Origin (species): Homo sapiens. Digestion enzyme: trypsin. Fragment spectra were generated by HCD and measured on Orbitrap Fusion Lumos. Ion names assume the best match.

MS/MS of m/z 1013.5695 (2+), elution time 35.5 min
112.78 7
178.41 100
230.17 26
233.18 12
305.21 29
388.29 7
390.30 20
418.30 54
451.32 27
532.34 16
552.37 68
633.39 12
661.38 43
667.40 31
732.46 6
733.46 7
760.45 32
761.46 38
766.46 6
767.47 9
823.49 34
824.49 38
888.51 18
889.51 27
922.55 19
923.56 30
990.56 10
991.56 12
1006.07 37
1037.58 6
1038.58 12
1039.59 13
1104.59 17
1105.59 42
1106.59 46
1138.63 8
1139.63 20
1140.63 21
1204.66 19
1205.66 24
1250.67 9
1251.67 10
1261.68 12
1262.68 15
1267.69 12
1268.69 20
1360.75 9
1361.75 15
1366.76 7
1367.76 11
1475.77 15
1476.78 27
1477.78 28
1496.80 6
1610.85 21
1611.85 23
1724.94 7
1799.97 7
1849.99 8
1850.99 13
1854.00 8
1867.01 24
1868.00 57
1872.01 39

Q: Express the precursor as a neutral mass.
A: From (m/z − 1.00728) × 2 we get 2025.124 Da.

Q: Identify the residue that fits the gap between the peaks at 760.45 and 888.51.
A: Subtraction gives 128.06, which matches the residue mass of glutamine (Q) (128.06).

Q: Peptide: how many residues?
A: 13 amino acid residues.

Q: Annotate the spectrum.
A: {"y1+ +K[TMTpro]": 451.32, "y2+ +T": 552.37, "y3+ +D": 667.40, "y4+ +V": 766.46, "y5+ +G": 823.49, "y6+ +V": 922.55, "y7+ +D": 1037.58, "y8+ +T": 1138.63, "b1+ +[TMTpro]-I": 418.30, "b2+ +N": 532.34, "b3+ +E": 661.38, "b4+ +V": 760.45, "b5+ +Q": 888.51, "b7+ +TD": 1104.59, "y11-H2O+": 1476.78, "y11-NH3+": 1477.78, "a1+": 390.30, "a3+": 633.39, "a4+": 732.46, "cleaved tag": 305.21}

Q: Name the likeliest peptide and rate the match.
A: [TMTpro]-INEVQTDVGVDTK[TMTpro] - secure, 99%

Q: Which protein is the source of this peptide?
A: Twinfilin-1 (TWF1, Q12792), residues 159 to 171.

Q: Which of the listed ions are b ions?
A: b1, b2, b3, b4, b5 and b7.